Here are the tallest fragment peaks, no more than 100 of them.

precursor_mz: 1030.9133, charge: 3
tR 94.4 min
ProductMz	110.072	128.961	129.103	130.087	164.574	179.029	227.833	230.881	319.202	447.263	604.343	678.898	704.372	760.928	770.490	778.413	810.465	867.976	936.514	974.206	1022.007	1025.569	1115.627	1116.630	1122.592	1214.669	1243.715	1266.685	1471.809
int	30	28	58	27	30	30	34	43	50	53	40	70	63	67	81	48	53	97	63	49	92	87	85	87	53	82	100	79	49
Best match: VAIEHLDKISDSVLVDIKDTEPLIQTAK
Conf.: strong
Modifications: none
Elemental formula: C137H232N34O46
Calculated monoisotopic mass: 3089.6860 Da
Matched intensity: 70%
Cleavages seen: 13 of 27
Protein match: T-complex protein 1 subunit epsilon (CCT5, P48643)
Taxon: Homo sapiens
Ion assignments: immonium H = 110.072 | y(1)-H2O = 129.103 | y(1)-NH3 = 130.087 | y(3) = 319.202 | y(4) = 447.263 | y(12) 2+ = 678.898 | b(13) 2+ = 704.372 | b(14) 2+ = 760.928 | y(7) = 770.490 | b(7) = 778.413 | b(15) 2+ = 810.465 | b(16) 2+ = 867.976 | y(25) 3+ = 936.514 | y(26) 3+ = 974.206 | y(10) = 1115.627 | y(10) M+1 = 1116.630 | y(22) 2+ = 1214.669 | y(11) = 1243.715 | y(13) = 1471.809

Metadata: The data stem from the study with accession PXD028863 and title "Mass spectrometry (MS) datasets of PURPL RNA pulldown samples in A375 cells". The sample was sourced from Homo sapiens. Proteins were subjected to digestion with trypsin. The peptide ions were fragmented by HCD; the mass spectrometer was Orbitrap Fusion.